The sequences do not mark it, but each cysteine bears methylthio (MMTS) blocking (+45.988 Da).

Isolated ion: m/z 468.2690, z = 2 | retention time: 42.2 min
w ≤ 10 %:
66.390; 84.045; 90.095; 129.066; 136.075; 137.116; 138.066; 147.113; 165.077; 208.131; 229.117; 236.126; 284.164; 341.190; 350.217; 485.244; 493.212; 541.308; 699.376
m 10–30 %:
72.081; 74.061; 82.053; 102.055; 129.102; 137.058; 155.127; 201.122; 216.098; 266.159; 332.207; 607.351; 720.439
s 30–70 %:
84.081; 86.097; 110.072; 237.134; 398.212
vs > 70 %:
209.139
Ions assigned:
147.11,y(1)+ +K
607.35,y(6)+
720.44,y(7)+ +L
216.10,b(2)+ +TN
129.10,y(1)-H2O+
74.06,a(1)+
84.08,imm. K-NH3
86.10,imm. L/I
Candidate: TNLGGAFKK 0.90
Molecular formula: C42H70N12O12; Mass error: -0.2 ppm; Protein match: Eukaryotic translation initiation factor 3 subunit J (HCR1, Q05775); Organism: Saccharomyces cerevisiae; Neutral mass: 934.523 Da; Order not shown by the fragments: T1-N2, G4-K8

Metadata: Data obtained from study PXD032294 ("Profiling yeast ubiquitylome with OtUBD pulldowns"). Taxon: Saccharomyces cerevisiae. Sample details: material: whole cell lysate, affinity pulldown eluate; medium: YPD; time: mid-exponential phase. Digestion was done with trypsin. What were the spectra measured on? Q Exactive.